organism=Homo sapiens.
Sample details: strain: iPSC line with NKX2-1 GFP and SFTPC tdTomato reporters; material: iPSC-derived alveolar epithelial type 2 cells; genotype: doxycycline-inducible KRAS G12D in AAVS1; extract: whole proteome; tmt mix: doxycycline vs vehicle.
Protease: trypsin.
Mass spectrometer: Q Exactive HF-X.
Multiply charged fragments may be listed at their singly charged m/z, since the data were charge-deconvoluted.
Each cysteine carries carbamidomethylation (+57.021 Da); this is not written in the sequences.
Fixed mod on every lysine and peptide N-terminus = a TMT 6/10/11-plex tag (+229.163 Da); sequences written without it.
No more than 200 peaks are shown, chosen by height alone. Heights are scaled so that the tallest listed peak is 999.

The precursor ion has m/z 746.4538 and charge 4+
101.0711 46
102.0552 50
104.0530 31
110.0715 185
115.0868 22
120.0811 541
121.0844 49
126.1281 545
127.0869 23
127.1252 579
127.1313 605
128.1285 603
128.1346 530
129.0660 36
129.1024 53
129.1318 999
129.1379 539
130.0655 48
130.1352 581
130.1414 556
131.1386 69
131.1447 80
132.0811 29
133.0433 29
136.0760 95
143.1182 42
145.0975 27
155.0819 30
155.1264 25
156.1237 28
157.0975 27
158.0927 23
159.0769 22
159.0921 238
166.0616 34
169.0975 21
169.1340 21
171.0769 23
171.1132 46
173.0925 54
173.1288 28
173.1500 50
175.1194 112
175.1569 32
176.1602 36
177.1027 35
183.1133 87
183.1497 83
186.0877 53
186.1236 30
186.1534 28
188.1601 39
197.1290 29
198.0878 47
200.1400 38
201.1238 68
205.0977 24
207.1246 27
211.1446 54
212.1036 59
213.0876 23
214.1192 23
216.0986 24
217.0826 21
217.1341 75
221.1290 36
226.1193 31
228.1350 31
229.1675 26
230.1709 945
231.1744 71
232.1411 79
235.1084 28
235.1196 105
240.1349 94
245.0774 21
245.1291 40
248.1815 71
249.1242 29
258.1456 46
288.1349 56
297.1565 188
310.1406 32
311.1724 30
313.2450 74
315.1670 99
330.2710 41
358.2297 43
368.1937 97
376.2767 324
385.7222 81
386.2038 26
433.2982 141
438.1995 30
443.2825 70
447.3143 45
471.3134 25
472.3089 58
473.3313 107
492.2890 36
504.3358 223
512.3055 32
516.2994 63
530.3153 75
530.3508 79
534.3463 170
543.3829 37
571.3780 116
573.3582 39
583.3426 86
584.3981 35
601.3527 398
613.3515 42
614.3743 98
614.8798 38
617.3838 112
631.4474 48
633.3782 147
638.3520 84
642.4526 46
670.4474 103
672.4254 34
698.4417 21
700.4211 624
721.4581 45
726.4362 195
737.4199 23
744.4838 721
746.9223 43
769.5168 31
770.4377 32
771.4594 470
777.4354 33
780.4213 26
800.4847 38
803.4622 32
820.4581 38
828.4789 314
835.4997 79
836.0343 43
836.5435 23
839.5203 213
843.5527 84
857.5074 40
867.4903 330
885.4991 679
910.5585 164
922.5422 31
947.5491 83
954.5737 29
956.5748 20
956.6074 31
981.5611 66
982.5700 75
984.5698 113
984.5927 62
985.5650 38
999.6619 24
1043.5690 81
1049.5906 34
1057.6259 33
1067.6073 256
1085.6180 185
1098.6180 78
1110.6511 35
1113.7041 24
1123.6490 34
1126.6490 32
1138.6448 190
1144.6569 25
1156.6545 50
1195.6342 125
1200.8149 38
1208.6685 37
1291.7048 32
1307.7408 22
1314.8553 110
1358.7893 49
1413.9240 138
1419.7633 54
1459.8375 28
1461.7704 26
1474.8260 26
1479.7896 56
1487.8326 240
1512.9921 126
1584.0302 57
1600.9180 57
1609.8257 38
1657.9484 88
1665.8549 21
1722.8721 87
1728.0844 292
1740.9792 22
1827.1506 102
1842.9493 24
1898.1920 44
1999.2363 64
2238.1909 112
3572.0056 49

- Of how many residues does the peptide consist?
  26 residues.

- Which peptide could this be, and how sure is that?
  GGVSAVAGGVTAVGSAVVNKVPLTGK
Match confidence: very strong, 99%

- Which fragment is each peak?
  int(AG-CO) (101.0711), reporter (126.1281), reporter (127.1252), reporter (127.1313), reporter (128.1285), reporter (128.1346), int(AG) (129.0660), int(GV-CO) (129.1024), reporter (129.1318), reporter (129.1379), reporter (130.1352), reporter (130.1414), reporter (131.1386), reporter (131.1447), int(AV-CO) (143.1182), int(TA-CO) (145.0975), int(TA-H2O) (155.0819), int(GV) (157.0975), int(SA) (159.0769), int(VP-CO) (169.1340), int(AV) (171.1132), int(TA) (173.0925), int(VT-CO) (173.1288), int(VT-H2O) (183.1133), int(PL-CO) (183.1497), int(AGG) (186.0877), int(VN-CO) (186.1236), int(VP) (197.1290), int(GSA-H2O) (198.0878), int(VT) (201.1238), int(PL) (211.1446), int(VN) (214.1192), int(GSA) (216.0986), int(VAG) (228.1350), tag ion (230.1709), tag ion iso1 (231.1744), int(VSA-H2O) (240.1349), int(VSA) (258.1456), int(GVSA) (315.1670), y1 (376.2767), y2 (433.2982), b3 (443.2825), int(NK) (472.3089), b4-H2O (512.3055), b4 (530.3153), y3 (534.3463), int(VNK) (571.3780), a5 (573.3582), b5-H2O (583.3426), b5 (601.3527), int(VVNK) (670.4474), a6 (672.4254), b6 (700.4211), y5 (744.4838), b7 (771.4594), a8 (800.4847), b8 (828.4789), y12 2+ (836.0343), y12 2+ iso1 (836.5435), y6 (843.5527), a9 (857.5074), b9-H2O (867.4903), b9 (885.4991), a10 (956.5748), b10 (984.5698), b10 iso1 (985.5650), a11 (1057.6259), b11-H2O (1067.6073), b11 (1085.6180), b12-H2O (1138.6448), b12 (1156.6545), y7 (1200.8149), y8 (1314.8553), y9 (1413.9240), y10 (1512.9921), y11 (1584.0302), y13 (1728.0844), y14 (1827.1506), y15 (1898.1920), y16 (1999.2363)

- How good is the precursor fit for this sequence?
  The error is +0.5 ppm, given a calculated m/z of 746.4534.